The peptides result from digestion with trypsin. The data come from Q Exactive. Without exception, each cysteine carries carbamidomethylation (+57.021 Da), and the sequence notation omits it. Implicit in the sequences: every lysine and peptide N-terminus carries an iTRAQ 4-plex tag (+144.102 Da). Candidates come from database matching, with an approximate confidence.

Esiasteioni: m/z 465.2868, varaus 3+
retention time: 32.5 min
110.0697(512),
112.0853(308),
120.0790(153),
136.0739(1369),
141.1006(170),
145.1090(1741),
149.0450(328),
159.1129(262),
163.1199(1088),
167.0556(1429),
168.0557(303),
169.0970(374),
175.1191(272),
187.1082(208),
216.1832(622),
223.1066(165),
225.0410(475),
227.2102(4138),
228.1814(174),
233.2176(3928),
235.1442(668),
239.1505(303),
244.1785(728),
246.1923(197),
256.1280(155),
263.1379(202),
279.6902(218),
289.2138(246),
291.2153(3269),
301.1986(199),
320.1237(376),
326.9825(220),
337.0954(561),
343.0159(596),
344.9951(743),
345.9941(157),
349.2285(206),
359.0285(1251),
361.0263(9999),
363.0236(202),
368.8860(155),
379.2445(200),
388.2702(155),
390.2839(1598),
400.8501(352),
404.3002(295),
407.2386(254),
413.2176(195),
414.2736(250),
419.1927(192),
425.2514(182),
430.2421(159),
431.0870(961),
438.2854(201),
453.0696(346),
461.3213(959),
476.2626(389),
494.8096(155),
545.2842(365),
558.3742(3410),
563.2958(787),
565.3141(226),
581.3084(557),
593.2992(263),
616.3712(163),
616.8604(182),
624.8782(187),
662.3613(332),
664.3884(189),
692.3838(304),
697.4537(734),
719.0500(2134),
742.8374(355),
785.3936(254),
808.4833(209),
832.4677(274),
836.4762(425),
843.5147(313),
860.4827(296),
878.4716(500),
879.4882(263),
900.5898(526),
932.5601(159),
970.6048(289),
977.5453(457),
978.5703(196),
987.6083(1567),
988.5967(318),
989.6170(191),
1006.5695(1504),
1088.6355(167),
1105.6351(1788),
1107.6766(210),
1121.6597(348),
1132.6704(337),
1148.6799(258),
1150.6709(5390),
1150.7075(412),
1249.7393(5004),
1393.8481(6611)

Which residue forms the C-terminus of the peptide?
K = lysine.

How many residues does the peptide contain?
Its length is 10 residues.

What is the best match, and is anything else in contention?
VYSSVRPAVK, probability 99%

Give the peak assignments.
{"1393.8481": "p", "1150.6709": "y9", "558.3742": "y4", "291.2153": "y1", "145.1090": "tag ion", "390.2839": "y2", "987.6083": "y8", "136.0739": "immonium Y", "461.3213": "y3", "563.2958": "b4-H2O", "697.4537": "y5-NH3", "244.1785": "b1", "216.1832": "a1", "581.3084": "b4", "836.4762": "b6", "476.2626": "b3-H2O", "1132.6704": "y9-H2O", "662.3613": "b5-H2O", "407.2386": "b2", "279.6902": "y4^2", "808.4833": "a6", "349.2285": "y5-NH3^2", "379.2445": "a2", "430.2421": "int SSVR"}

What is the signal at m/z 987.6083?
m/z 987.6083 is identified as y8, representing the last 8 residues (SSVRPAVK), charge 1+.

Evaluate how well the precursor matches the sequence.
The calculated m/z is 465.2850, so the error is +3.8 ppm.

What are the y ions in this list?
y1, y2, y3, y4, y8 and y9.